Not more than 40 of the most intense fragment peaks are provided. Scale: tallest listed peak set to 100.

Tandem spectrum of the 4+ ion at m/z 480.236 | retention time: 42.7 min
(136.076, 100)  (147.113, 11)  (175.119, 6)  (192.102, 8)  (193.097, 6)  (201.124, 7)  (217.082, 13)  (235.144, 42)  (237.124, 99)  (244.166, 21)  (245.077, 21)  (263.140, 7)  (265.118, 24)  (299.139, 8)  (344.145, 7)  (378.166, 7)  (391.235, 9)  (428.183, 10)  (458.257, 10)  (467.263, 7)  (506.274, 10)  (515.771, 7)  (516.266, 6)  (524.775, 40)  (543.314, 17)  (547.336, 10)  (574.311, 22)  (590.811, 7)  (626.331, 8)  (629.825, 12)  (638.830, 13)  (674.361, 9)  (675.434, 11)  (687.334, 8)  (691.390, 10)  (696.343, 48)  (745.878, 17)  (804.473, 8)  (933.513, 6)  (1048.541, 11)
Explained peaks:
immonium Y	136.08
y1	147.11
int. DE-CO	217.08
int. YV-CO	235.14
a2	237.12
int. DE	245.08
int. YV	263.14
b2	265.12
int. VDE	344.15
int. YVD	378.17
y3	391.24
b3	428.18
y7-H2O++	458.26
y7++	467.26
y8-H2O++	515.77
y8-NH3++	516.27
y8++	524.78
y4	547.34
y9++	574.31
y10-H2O++	629.83
y10++	638.83
y5	675.43
y11-H2O++	687.33
y11++	696.34
y12++	745.88
y6	804.47
y7	933.51
y8	1048.54
Candidates, best first: {"TYYVDEVDEEKRPFK": "99%"}
Calculated monoisotopic mass: 1916.9156 Da; Intensity explained: 83%; Cleavages seen: 12 of 14; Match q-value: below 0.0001; Organism: Ectocarpus siliculosus; Measured neutral mass: 1916.915 Da; Order not fixed by the main ion series: T1-Y2, P13-F14

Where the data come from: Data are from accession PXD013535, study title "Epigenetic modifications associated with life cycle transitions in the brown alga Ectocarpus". The sample comes from Ectocarpus siliculosus. The digesting enzyme was trypsin. These are HCD spectra acquired on Q Exactive HF-X.